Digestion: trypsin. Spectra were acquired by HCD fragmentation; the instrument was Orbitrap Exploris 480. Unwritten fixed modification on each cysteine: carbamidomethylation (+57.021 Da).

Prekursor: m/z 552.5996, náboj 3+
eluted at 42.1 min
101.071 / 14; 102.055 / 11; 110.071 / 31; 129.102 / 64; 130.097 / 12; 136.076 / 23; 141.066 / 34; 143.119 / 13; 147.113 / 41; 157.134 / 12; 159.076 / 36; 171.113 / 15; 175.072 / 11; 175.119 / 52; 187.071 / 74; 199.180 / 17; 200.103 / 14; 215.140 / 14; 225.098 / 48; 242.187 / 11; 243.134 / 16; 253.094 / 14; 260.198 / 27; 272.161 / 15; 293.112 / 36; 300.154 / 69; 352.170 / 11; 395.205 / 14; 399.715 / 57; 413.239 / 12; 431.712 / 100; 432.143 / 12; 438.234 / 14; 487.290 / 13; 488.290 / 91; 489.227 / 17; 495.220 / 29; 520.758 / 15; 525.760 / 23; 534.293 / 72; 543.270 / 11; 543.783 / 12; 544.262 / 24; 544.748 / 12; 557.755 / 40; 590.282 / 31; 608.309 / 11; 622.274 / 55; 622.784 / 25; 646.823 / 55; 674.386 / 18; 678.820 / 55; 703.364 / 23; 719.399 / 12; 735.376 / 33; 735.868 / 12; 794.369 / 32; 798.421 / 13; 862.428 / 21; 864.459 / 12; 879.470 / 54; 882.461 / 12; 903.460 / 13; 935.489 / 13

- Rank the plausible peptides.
    GEILEHDPM[Oxidation]ASERR, probability 0.99

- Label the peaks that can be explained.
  [(431.71, "y_7^2+"), (187.07, "b_2"), (300.15, "b_3"), (399.72, "y_7-CH4SO^2+"), (622.27, "y_10^2+"), (678.82, "y_11^2+"), (646.82, "y_11-CH4SO^2+"), (175.12, "y_1"), (557.76, "y_9^2+"), (159.08, "a_2"), (794.37, "b_7"), (110.07, "imm H"), (590.28, "y_10-CH4SO^2+"), (495.22, "int LEHD"), (525.76, "y_9-CH4SO^2+"), (862.43, "y_7"), (489.23, "y_8^2+"), (272.16, "a_3"), (798.42, "y_7-CH4SO"), (413.24, "b_4"), (102.06, "imm E")]

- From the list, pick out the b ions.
  b2, b3, b4 and b7.

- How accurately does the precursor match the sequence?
  Computed m/z 552.5984, giving +2.2 ppm error.

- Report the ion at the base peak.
  For m/z 431.712, the assignment is y_7^2+: the last 7 residues (PMASERR), charge 2+.

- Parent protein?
  Small ribosomal subunit protein uS3 (rpsC, Q1MID5, Rhizobium johnstonii), residues 205 to 218; it is shared, with other genes numbering 1.